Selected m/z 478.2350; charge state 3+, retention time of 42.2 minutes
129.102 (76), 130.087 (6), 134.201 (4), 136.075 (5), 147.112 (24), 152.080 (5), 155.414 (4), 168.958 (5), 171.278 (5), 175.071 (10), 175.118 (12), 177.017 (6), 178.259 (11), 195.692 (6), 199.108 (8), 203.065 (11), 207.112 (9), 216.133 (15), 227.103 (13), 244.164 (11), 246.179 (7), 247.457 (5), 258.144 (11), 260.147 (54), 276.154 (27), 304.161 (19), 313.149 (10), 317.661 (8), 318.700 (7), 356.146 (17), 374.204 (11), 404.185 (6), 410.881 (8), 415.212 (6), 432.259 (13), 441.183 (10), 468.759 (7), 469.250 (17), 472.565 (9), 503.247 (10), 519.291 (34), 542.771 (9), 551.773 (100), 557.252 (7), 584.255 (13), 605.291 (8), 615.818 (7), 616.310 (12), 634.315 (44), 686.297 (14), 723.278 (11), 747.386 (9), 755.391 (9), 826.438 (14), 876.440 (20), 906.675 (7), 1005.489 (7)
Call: DSKPEELDSKER
Probability: 99%
Chemical formula: C58H97N17O25
Mass error: -0.7 ppm
Matched intensity: 61%
Cleavages seen: 10 of 11
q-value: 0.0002
Measured neutral mass: 1431.683 Da
Residues the ladder does not order: D1-S2
Matched peaks:
mz,ion
175.118,y1
304.161,y2
432.259,y3
519.291,y4
260.147,y4²⁺
634.315,y5
317.661,y5²⁺
374.204,y6²⁺
876.440,y7
1005.489,y8
503.247,y8²⁺
551.773,y9²⁺
615.818,y10²⁺
410.881,y10³⁺
203.065,b2
557.252,b5
686.297,b6
616.310,y5-H2O
542.771,y9-H2O²⁺
313.149,b3-H2O
175.071,a2
472.565,precursor-NH3³⁺
199.108,int PE-CO
216.133,int SK
227.103,int PE
258.144,int KE
356.146,int PEE
584.255,int PEELD

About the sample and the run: Digest: trypsin. The fragmentation method was HCD.